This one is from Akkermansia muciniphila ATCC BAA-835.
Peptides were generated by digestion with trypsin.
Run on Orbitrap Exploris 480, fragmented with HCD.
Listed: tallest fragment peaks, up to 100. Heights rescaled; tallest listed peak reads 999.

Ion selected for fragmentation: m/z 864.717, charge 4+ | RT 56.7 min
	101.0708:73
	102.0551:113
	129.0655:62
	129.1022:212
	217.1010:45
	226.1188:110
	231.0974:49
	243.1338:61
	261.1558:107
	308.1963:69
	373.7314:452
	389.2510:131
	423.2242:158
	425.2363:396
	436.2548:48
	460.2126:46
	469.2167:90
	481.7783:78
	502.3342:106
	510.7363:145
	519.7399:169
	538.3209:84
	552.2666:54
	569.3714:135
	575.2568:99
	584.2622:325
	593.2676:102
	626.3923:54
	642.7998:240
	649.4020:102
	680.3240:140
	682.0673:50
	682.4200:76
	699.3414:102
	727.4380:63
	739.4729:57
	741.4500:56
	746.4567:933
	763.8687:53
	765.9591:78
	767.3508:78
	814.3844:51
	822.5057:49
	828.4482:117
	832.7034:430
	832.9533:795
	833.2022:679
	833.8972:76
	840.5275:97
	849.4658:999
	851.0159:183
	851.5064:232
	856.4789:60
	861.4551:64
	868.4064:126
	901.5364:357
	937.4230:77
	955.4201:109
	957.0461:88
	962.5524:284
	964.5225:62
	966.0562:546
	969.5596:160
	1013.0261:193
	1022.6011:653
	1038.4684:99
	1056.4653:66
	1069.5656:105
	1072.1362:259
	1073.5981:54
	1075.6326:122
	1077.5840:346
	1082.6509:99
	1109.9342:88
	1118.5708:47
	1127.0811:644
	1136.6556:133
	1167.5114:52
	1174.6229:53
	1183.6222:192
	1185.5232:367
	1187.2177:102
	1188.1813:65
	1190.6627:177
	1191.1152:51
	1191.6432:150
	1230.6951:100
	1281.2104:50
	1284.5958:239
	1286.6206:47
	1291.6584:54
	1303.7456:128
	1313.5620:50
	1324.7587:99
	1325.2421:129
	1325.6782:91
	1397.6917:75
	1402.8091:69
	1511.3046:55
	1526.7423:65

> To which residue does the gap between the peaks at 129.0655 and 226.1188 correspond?
For a gap of 97.0533, the match is proline (P), with residue mass 97.0528.

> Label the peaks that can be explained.
  261.1558 y3
  389.2510 y4
  502.3342 y5
  649.4020 y6
  746.4567 y7
  373.7314 y7++
  849.4658 y8
  425.2363 y8++
  962.5524 y9
  481.7783 y9++
  1075.6326 y10
  538.3209 y10++
  1190.6627 y11
  1303.7456 y12
  1402.8091 y13
  765.9591 y14++
  822.5057 y15++
  851.0159 y16++
  901.5364 y17++
  966.0562 y18++
  1022.6011 y19++
  682.0673 y19+++
  1072.1362 y20++
  1136.6556 y21++
  1230.6951 y23++
  1281.2104 y24++
  1077.5840 y30+++
  1109.9342 y31+++
  832.7034 y31++++
  129.0655 b2
  226.1188 b3
  436.2548 b5
  680.3240 b7
  1191.1152 b23++
  129.1022 y1-H2O
  957.0461 y18-H2O++
  1167.5114 b12-NH3
  101.0708 a2
  217.1010 int(IC)
  231.0974 int(TE)
  243.1338 int(LE)
  308.1963 int(PPL)
  423.2242 int(PPLD)
  552.2666 int(PPLDE)
  102.0551 imm E
  832.9533 y31++++ isotope
  833.2022 y31++++ 2nd isotope

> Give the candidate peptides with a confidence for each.
GAPPLDEQSTSTEVLETGIKVIDLICPFLKGGK (secure)